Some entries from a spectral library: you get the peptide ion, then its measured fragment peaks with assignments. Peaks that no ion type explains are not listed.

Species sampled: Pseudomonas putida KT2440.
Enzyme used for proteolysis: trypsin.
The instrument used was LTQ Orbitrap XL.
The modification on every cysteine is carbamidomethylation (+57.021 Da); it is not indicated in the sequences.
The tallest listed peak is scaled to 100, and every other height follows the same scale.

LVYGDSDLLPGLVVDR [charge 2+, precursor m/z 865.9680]
136.076	18	Imm-Y
175.119	17	y1
185.165	27	a2
213.159	20	b2
336.119	4	int(YGD)
488.280	2	y4
755.440	100	y7
868.527	18	y8
981.605	10	y9
1096.633	5	y10
1183.664	9	y11
1298.683	4	y12
1355.709	18	y13
1518.775	13	y14
Probability correct: 0.99

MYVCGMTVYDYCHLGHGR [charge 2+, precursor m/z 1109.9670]
232.140	20	y2
267.114	51	a2
295.110	59	b2
394.176	24	b3
426.219	37	y4
539.307	6	y5
836.391	11	y7
913.385	16	y15(2+)
962.925	6	y16(2+)
999.455	56	y8
1114.486	34	y9
1277.542	100	y10
1376.618	26	y11
1477.664	58	y12
1665.731	29	y14
1825.758	33	y15
Probability correct: 0.99

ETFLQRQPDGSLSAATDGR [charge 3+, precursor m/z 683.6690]
213.086	25	b2-H2O
232.140	52	y2
360.154	17	b3-H2O
448.216	15	y4
519.250	41	y5
590.288	40	y6
677.318	100	y7
715.849	17	y14(2+)
771.368	4	y15-NH3(2+)
779.882	33	y15(2+)
790.414	4	y8
836.424	21	y16(2+)
885.454	15	b7-H2O
909.959	25	y17(2+)
934.461	17	y10
Probability correct: 0.99